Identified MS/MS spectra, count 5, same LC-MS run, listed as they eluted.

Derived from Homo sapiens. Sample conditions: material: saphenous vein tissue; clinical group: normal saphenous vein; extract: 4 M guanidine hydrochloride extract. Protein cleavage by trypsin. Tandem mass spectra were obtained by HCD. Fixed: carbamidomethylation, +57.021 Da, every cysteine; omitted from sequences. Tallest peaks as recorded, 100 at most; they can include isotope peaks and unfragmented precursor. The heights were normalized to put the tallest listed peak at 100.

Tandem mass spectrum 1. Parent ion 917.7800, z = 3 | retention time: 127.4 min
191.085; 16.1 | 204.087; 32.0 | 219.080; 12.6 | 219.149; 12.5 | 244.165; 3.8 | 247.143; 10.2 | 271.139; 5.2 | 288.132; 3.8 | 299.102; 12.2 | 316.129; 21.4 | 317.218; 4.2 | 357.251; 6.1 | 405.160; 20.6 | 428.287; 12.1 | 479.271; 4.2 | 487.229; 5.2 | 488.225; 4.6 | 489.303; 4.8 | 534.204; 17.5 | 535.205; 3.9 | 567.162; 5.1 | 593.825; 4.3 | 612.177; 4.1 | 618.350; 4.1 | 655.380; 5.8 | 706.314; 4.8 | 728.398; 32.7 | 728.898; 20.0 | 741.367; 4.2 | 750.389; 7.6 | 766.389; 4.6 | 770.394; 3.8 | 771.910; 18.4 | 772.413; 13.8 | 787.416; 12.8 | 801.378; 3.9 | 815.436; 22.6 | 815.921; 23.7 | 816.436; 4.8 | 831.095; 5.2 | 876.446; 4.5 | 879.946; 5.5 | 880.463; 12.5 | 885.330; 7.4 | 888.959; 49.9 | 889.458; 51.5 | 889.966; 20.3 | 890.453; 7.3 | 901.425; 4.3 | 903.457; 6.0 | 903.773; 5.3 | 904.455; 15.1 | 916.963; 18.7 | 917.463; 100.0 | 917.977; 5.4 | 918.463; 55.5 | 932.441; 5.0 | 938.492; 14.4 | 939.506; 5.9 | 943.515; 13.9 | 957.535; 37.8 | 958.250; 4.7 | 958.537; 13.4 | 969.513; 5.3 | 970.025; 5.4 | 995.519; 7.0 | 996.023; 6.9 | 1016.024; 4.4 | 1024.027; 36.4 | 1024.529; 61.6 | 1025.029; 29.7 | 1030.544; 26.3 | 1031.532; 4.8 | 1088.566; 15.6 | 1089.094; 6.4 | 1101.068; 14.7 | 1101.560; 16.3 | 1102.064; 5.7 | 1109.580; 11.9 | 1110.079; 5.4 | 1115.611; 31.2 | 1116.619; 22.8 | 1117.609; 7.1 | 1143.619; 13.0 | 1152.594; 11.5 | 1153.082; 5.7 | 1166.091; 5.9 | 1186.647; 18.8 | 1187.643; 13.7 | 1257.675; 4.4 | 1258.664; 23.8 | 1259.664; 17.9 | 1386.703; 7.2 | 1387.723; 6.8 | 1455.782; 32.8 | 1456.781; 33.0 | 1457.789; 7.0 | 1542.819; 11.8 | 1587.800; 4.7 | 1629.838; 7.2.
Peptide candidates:
- SMWEK(carb)GNVFSSPTAAGTPNKETAGLK (prob. 98%)
Mass error: -5.5 ppm
Matched intensity: 58%
From protein: Caldesmon (CALD1, Q05682)
Taxon: Homo sapiens
Observed mass: 2750.318 Da
Order not fixed by the main ion series: S1-M2, P12-T13, G16-T17, P18-K20, T22-A23, G24-K26
Assignments:
a2: 191.085
b2: 219.080
int. VF-CO: 219.149
int. VF: 247.143
int. GNV: 271.139
int. WE-CO: 288.132
int. WE: 316.129
y3: 317.218
b3: 405.160
y9++: 479.271
int. WEK(carb): 487.229
b8++: 488.225
y5: 489.303
b4: 534.204
b4 isotope: 535.205
y12++: 593.825
y6: 618.350
y15++: 728.398
y15++ isotope: 728.898
y16++: 771.910
y16++ isotope: 772.413
y17++: 815.436
y18-H2O++: 879.946
y18++: 888.959
y18++ isotope: 889.458
y18++ 2nd isotope: 889.966
y19++: 938.492
y9: 957.535
y9 isotope: 958.537
y20++: 995.519
y20++ isotope: 996.023
y21++: 1024.027
y21++ isotope: 1024.529
y21++ 2nd isotope: 1025.029
y22-NH3++: 1101.068
y22-NH3++ isotope: 1101.560
y22-NH3++ 2nd isotope: 1102.064
y22++: 1109.580
y22++ isotope: 1110.079
y11: 1115.611
y11 isotope: 1116.619
y12: 1186.647
y12 isotope: 1187.643
y13: 1257.675
y15: 1455.782
y15 isotope: 1456.781
y15 2nd isotope: 1457.789
y16: 1542.819
y17: 1629.838

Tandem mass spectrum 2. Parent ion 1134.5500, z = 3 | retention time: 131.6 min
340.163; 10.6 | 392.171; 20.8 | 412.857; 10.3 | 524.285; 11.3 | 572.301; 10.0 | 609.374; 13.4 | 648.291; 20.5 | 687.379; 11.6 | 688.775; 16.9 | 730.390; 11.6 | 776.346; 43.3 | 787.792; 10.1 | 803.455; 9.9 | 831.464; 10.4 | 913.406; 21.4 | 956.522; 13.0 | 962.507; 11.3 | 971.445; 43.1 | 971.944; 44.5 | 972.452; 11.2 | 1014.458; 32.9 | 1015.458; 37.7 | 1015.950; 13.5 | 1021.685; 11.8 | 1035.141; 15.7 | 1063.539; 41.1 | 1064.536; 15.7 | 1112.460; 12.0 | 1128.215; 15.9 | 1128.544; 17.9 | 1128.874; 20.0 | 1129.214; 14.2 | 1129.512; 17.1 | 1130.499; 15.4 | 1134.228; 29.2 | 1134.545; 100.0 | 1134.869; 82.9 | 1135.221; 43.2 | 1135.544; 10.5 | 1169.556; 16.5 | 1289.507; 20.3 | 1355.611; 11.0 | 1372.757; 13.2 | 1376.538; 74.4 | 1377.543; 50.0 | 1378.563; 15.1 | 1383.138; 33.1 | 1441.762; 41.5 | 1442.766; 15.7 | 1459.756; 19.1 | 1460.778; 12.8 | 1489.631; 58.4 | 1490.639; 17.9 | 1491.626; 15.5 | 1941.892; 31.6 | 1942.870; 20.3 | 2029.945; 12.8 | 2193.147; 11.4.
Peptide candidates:
- VSIHSLGHMTPVLSPQNLLSCDTHQQQGCR via the M+1 peak (prob. 90%)
Matched intensity: 60%
From protein: Tubulointerstitial nephritis antigen-like (TINAGL1, Q9GZM7)
Taxon: Homo sapiens
Observed mass: 3400.628 Da (M+1 peak)
Order not fixed by the main ion series: V1-S5, L6-T10, P11-L13, P15-L18, C21-D22, G28-R30
Assignments:
int. PQN: 340.163
y3: 392.171
b5: 524.285
y5: 648.291
y11++: 688.775
b14++: 730.390
y6: 776.346
y7: 913.406
b18++: 956.522
y16++: 971.445
y16++ isotope: 971.944
y16++ 2nd isotope: 972.452
y8: 1014.458
y8 isotope: 1015.458
b10: 1063.539
b10 isotope: 1064.536
y9-NH3: 1112.460
p-H2O+++: 1128.215
p-H2O+++ isotope: 1128.544
p-H2O+++ 2nd isotope: 1128.874
p-H2O+++ 3rd isotope: 1129.214
y20++: 1169.556
y10: 1289.507
b13: 1372.757
y11: 1376.538
y11 isotope: 1377.543
b14-H2O: 1441.762
b14-H2O isotope: 1442.766
b14: 1459.756
y12: 1489.631
y12 isotope: 1490.639
y16: 1941.892

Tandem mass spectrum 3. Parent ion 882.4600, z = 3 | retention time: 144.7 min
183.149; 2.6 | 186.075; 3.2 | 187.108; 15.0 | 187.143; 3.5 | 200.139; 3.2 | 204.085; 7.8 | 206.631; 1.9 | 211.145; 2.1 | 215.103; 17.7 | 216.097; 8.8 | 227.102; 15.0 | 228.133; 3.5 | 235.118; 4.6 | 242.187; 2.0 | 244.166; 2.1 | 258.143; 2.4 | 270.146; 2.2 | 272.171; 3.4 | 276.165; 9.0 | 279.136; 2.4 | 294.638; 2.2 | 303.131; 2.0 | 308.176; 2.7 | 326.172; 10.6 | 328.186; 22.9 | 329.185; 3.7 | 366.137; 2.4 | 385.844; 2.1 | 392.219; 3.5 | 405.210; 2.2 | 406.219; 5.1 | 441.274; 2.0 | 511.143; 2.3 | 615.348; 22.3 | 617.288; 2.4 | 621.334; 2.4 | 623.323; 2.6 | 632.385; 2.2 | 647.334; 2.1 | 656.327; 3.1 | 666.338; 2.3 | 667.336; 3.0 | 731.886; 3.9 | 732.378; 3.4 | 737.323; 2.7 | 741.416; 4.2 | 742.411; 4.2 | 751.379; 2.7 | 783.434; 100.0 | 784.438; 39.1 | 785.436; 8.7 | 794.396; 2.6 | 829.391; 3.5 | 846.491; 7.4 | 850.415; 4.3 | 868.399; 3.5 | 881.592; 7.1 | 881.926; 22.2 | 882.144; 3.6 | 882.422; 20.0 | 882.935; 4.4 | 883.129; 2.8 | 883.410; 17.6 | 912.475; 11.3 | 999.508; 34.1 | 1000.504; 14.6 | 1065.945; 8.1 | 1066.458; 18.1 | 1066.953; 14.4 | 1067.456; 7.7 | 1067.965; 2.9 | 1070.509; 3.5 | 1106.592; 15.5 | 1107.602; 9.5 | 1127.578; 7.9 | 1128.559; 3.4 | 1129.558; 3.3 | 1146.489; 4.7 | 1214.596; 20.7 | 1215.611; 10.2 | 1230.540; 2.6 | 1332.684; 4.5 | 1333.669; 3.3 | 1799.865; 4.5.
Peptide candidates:
- DVLLPHK(carb)PYPEVSQSEPAPLETR (prob. 98%)
Mass error: +3.2 ppm
Matched intensity: 63%
From protein: Target of Nesh-SH3 (ABI3BP, Q7Z7G0)
Taxon: Homo sapiens
Observed mass: 2644.358 Da
Order not fixed by the main ion series: D1-V2, P5-K7, P8-Y9, P10-E11, P17-A18, P19-L20, T22-R23
Assignments:
int. LP-CO: 183.149
a2: 187.108
int. LP: 211.145
b2: 215.103
int. SQ: 216.097
int. PE: 227.102
int. PH: 235.118
y2: 276.165
int. SQS: 303.131
y5++: 308.176
int. PEV: 326.172
b3: 328.186
b6-H2O++: 329.185
y7++: 392.219
y3: 405.210
int. PHK(carb): 406.219
b4: 441.274
y5: 615.348
int. PHK(carb)PY: 666.338
b13-NH3++: 751.379
y7: 783.434
y7 isotope: 784.438
y7 2nd isotope: 785.436
b7: 846.491
y8: 912.475
y9: 999.508
y9 isotope: 1000.504
b9: 1106.592
b9 isotope: 1107.602
y10: 1127.578
y11: 1214.596
b11: 1332.684
y16: 1799.865

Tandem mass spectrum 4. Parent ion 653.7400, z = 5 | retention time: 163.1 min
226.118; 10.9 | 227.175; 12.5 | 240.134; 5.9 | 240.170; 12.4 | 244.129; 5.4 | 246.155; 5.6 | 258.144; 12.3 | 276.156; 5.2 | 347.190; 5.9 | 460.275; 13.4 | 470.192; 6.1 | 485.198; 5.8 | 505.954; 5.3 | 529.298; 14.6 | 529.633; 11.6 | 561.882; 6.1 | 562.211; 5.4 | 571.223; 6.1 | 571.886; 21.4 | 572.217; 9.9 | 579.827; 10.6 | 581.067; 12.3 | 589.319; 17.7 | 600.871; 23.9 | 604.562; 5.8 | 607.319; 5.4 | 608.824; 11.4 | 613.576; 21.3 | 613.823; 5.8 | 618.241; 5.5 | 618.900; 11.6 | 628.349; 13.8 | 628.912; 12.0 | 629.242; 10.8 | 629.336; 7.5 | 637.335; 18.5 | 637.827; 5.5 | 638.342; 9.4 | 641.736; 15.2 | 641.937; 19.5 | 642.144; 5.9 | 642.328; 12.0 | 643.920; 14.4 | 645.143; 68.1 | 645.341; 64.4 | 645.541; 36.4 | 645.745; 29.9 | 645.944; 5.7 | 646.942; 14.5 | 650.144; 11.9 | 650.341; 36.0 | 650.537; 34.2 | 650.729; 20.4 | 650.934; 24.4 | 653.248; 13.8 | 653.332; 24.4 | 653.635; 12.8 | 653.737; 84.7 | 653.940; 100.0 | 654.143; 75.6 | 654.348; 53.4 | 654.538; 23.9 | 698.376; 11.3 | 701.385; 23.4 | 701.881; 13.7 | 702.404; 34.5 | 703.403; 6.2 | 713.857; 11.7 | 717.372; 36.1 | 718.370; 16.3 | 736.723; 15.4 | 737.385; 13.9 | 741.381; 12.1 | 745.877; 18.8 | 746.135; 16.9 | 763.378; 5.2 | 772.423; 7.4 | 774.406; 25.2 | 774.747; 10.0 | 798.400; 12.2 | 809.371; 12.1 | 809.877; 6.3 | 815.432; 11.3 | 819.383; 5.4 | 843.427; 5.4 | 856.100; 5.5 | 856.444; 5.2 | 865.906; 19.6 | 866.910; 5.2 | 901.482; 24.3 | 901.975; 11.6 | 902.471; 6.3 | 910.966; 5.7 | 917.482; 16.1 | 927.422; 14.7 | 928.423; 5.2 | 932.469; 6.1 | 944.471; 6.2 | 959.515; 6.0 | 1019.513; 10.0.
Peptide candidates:
- (carb)-KLKGTEDELDKYSEALKDAQEKLELAEK (prob. 99%)
Mass error: -4.2 ppm
Matched intensity: 24%
Observed mass: 3263.664 Da
Order not fixed by the main ion series: K1-D7, K11-Y12, S13-E14, A15-L16, A19-K22, E27-K28
Assignments:
y2-H2O: 258.144
y2: 276.156
y3: 347.190
y4: 460.275
y14+++: 529.298
y14+++ isotope: 529.633
y10++: 579.827
y5: 589.319
y11++: 637.335
b11-NH3++: 642.328
p-H2O^5: 650.144
p-NH3^5: 650.341
p-NH3^5 isotope: 650.537
y18+++: 698.376
y12++: 701.385
y12++ isotope: 701.881
y6: 702.404
y6 isotope: 703.403
y19+++: 736.723
y20+++: 774.406
y20+++ isotope: 774.747
b7-NH3: 798.400
b7: 815.432
y16++: 901.482
b16++: 932.469
b8: 944.471

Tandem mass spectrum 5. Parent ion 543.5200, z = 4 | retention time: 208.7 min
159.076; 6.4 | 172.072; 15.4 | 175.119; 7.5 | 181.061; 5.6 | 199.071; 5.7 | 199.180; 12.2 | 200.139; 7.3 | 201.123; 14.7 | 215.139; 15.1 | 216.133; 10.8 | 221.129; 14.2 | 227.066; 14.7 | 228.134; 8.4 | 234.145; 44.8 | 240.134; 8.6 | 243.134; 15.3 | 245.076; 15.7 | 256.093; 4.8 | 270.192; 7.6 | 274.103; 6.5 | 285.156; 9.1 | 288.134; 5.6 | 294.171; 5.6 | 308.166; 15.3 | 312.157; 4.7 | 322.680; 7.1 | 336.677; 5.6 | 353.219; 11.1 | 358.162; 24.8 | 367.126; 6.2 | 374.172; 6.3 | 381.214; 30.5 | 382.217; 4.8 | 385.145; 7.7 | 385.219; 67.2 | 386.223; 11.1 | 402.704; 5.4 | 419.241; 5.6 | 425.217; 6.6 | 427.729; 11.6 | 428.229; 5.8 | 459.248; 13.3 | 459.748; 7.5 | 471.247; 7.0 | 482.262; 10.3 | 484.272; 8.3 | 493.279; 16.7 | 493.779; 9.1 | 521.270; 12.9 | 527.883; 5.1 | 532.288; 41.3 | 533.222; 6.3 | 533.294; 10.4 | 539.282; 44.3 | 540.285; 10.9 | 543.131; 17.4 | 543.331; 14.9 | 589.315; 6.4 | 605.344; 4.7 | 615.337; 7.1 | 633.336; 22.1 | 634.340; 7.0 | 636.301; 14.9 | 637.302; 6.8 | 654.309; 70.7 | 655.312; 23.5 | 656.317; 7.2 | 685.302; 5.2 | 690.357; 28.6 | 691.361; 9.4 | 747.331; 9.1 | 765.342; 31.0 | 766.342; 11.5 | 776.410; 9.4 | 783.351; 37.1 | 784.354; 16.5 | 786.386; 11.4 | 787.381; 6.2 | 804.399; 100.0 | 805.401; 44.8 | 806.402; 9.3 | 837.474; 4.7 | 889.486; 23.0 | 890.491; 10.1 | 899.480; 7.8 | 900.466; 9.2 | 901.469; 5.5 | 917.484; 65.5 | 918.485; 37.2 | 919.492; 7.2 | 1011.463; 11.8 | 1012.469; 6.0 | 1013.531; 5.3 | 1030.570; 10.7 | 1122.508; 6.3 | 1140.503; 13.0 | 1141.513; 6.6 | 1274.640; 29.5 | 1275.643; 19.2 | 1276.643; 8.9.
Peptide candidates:
- RLDFTGNLIEDIEDGTFSK via the M+1 peak (prob. 90%)
Matched intensity: 82%
From protein: Mimecan (OGN, P20774)
Taxon: Homo sapiens
Observed mass: 2170.051 Da (M+1 peak)
Order not fixed by the main ion series: R1-L2, S18-K19
Assignments:
int. TG: 159.076
int. GN: 172.072
int. NL-CO: 200.139
int. IE-CO: 215.139
y2-H2O: 216.133
int. ED-H2O: 227.066
int. NL: 228.134
y2: 234.145
int. IE: 243.134
int. ED: 245.076
int. DGT-H2O: 256.093
b2: 270.192
int. DGT: 274.103
int. GNL: 285.156
b5-H2O++: 308.166
b6-H2O++: 336.677
int. IED: 358.162
y3: 381.214
y3 isotope: 382.217
b3: 385.219
b3 isotope: 386.223
b7++: 402.704
b8++: 459.248
b8++ isotope: 459.748
int. LIED: 471.247
y4: 482.262
y5-H2O: 521.270
b4: 532.288
b4 isotope: 533.294
y5: 539.282
y5 isotope: 540.285
a5: 605.344
b5: 633.336
b5 isotope: 634.340
y6-H2O: 636.301
y6-H2O isotope: 637.302
y6: 654.309
y6 isotope: 655.312
y6 2nd isotope: 656.317
b6: 690.357
b6 isotope: 691.361
y7-H2O: 765.342
y7-H2O isotope: 766.342
a7: 776.410
y7: 783.351
y7 isotope: 784.354
b7-H2O: 786.386
b7: 804.399
b7 isotope: 805.401
b7 2nd isotope: 806.402
a8: 889.486
a8 isotope: 890.491
b8-H2O: 899.480
b8-NH3: 900.466
b8-NH3 isotope: 901.469
b8: 917.484
b8 isotope: 918.485
b8 2nd isotope: 919.492
y9: 1011.463
y9 isotope: 1012.469
b9: 1030.570
y10: 1140.503
y10 isotope: 1141.513
b11: 1274.640
b11 isotope: 1275.643
b11 2nd isotope: 1276.643